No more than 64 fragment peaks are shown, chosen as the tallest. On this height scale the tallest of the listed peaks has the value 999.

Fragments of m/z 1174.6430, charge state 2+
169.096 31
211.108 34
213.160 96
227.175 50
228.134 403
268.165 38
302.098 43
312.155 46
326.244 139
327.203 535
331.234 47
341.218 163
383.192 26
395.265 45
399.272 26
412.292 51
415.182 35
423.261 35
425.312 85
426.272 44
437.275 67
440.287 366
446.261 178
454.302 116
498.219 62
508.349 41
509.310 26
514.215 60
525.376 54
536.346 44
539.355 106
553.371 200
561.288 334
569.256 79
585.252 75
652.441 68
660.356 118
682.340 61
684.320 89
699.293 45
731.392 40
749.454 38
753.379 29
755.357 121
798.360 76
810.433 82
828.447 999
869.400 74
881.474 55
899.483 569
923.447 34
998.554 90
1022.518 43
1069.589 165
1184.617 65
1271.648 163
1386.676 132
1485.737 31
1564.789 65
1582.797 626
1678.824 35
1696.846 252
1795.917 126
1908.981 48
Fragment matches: 331.234 [y3 +AIK]; 446.261 [y4 +D]; 561.288 [y5 +N(+0.98)]; 660.356 [y6 +V]; 731.392 [y7 +A]; 828.447 [y8 +P]; 899.483 [y9 +A]; 998.554 [y10 +V]; 1069.589 [y11 +A]; 1184.617 [y12 +D]; 1271.648 [y13 +S]; 1386.676 [y14 +D]; 1485.737 [y15 +V]; 1582.797 [y16 +P]; 1696.846 [y17 +N]; 1795.917 [y18 +V]; 1908.981 [y19 +I]; 228.134 [b2 +VQ]; 327.203 [b3 +V]; 440.287 [b4 +L]; 553.371 [b5 +I]; 652.441 [b6 +V]; 810.433 [y8-H2O]; 881.474 [y9-H2O]; 1564.789 [y16-H2O]; 1678.824 [y17-H2O]; 211.108 [b2-NH3]; 423.261 [b4-NH3]; 536.346 [b5-NH3]; 749.454 [b7-NH3]; 412.292 [a4]; 525.376 [a5]; 169.096 [int AP]; 213.160 [int VL]; 227.175 [int LI]; 268.165 [int VAP]; 302.098 [int N(+0.98)DA]; 312.155 [int PVD]; 326.244 [int VLI]; 341.218 [int QVL]; 383.192 [int PAVN(+0.98)]; 415.182 [int N(+0.98)DAI]; 425.312 [int VLIV]; 454.302 [int QVLI]; 498.219 [int PAVN(+0.98)D]; 514.215 [int PVDSD]; 569.256 [int PAVN(+0.98)DA]; 585.252 [int PVDSDA]
Ranked matches:
1) VQVLIVNPVDSDAVAPAVN(+0.98)DAIK - 0.99
Mods: deamidation on N19
Molecular formula: C104H174N26O35
Theoretical neutral mass: 2347.2635 Da
Mass error: +3.4 ppm
Matched intensity: 89%
Bonds covered: 19 of 22
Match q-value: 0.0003
Order not shown by the fragments: V1-Q2, A21-K23

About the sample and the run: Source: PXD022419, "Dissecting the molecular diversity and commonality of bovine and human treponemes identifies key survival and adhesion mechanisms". Recorded for this sample: organism: Treponema phagedenis; material: cell pellet. Protein digestion was performed with trypsin. Spectrometer: Q Exactive.